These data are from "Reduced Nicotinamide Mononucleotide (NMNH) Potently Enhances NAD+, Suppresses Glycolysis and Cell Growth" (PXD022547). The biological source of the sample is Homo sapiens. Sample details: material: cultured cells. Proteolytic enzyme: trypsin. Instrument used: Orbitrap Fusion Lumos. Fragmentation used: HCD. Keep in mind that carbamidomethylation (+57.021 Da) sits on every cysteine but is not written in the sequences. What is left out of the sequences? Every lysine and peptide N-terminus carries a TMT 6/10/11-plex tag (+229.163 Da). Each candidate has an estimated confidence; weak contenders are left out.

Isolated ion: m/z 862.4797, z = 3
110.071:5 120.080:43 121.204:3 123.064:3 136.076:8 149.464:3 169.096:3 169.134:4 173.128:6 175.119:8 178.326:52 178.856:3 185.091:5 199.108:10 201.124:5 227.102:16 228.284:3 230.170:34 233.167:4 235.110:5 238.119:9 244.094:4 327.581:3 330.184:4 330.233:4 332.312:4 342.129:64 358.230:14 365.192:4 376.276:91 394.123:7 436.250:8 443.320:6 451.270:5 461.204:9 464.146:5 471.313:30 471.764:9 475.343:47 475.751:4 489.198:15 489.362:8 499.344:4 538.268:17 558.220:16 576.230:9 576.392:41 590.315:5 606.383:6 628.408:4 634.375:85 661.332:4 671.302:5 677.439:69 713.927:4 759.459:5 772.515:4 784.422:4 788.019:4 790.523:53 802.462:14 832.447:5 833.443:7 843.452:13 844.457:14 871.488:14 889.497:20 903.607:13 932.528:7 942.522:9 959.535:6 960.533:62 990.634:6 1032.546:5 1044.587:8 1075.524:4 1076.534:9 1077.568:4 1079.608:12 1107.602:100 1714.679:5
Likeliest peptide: QLYPASAFPEDFSILTTVK
Confidence: confident, 99%
Other contenders: none found
Calculated monoisotopic mass: 2584.4194 Da
Mass error: -0.8 ppm
Backbone bonds with an ion: 14 of 18
From protein: Collagen alpha-1(V) chain (COL5A1, P20908)
Protein positions: 89-107
Species: Homo sapiens
Ion assignments:
120.080  imm(F)
136.076  imm(Y)
169.096  int(PA)
173.128  int(SI-CO)
199.108  int(PE-CO)
201.124  int(SI)
227.102  int(PE)
230.170  cleaved tag
330.233  a1
342.129  int(PED)
358.230  b1
376.276  y1
443.320  a2
471.313  b2
475.343  y2
489.198  int(FPED)
576.230  int(PEDFS)
576.392  y3
606.383  a3
634.375  b3
677.439  y4
772.515  y5-H2O
790.523  y5
802.462  b5
871.488  b6-H2O
889.497  b6
903.607  y6
942.522  b7-H2O
960.533  b7
990.634  y7
1079.608  a8
1107.602  b8